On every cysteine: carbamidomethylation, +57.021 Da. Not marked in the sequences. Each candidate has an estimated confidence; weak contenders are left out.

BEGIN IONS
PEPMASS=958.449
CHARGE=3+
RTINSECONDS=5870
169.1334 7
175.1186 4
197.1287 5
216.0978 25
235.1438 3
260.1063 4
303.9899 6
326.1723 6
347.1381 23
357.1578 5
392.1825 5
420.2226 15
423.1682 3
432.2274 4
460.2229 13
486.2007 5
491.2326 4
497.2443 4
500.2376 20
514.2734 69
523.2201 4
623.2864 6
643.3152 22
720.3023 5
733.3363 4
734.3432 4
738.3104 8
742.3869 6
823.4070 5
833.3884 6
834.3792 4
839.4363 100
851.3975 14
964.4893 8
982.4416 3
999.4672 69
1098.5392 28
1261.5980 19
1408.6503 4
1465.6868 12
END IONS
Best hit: SQMIYDIIDNSQGFYVCPVEPQNR
Certainty: confident
Elemental formula: C125H189N33O41S2
Theoretical neutral mass: 2872.3160 Da
Protein: Phosphoserine aminotransferase (PSAT1, A0A3S5ZPF7)
Taxon: Bos taurus
Peak annotations: 169.1334 int(PV-28), 175.1186 y1, 197.1287 int(PV), 216.0978 b2, 260.1063 int(QM), 326.1723 int(PVE), 347.1381 b3, 357.1578 int(VCP), 392.1825 int(IYD), 420.2226 y7^2+, 423.1682 int(YVC), 432.2274 a4, 460.2229 b4, 486.2007 int(CPVE), 491.2326 y8-18^2+, 497.2443 y4-17, 500.2376 y8^2+, 514.2734 y4, 523.2201 int(MIYD), 623.2864 b5, 643.3152 y5, 720.3023 b6-18, 738.3104 b6, 742.3869 y6, 823.4070 a7, 833.3884 b7-18, 839.4363 y7, 851.3975 b7, 964.4893 b8, 982.4416 y8-17, 999.4672 y8, 1098.5392 y9, 1261.5980 y10, 1408.6503 b12

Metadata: The material is from Bos taurus. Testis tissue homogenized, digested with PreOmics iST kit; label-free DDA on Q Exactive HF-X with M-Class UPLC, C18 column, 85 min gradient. Enzyme: trypsin. Acquired with HCD fragmentation.